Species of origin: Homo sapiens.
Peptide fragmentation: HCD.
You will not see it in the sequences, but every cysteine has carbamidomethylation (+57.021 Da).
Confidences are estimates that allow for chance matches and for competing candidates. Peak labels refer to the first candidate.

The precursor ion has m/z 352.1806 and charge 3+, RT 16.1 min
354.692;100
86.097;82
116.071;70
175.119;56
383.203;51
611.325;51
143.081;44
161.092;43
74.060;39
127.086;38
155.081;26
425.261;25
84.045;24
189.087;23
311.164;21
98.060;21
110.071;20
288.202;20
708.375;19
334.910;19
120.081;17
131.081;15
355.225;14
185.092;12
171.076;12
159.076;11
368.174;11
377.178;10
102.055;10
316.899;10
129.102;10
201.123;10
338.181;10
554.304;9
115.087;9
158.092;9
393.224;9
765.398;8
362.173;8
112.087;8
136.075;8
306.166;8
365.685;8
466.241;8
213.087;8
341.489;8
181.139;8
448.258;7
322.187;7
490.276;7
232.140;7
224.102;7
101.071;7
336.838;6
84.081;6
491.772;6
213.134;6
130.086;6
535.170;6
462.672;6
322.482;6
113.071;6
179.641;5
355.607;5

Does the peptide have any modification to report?
No modification to report.

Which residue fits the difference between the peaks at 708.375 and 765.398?
The interval measures 57.023 and matches glycine (G), residue mass 57.021.

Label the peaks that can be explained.
175.12 y1 | 288.20 y2 | 425.26 y3 | 213.13 y3++ | 554.30 y4 | 611.33 y5 | 306.17 y5++ | 708.38 y6 | 354.69 y6++ | 765.40 y7 | 383.20 y7++ | 189.09 b2 | 158.09 y1-NH3 | 171.08 b2-H2O | 161.09 a2 | 127.09 internal GP-CO | 131.08 internal TG-CO | 155.08 internal GP | 159.08 internal TG | 74.06 immonium T | 84.05 immonium E-H2O | 86.10 immonium L/I | 102.06 immonium E | 110.07 immonium H | 112.09 immonium R-NH3

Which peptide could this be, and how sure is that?
STTGPGEHLR (near certain, 99%)

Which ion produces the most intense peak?
m/z 354.692 is assigned as y6++, that is, the last 6 residues (PGEHLR), charge 2+.

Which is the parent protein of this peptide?
Thrombospondin-1 (THBS1, P07996), residues 1068 to 1077.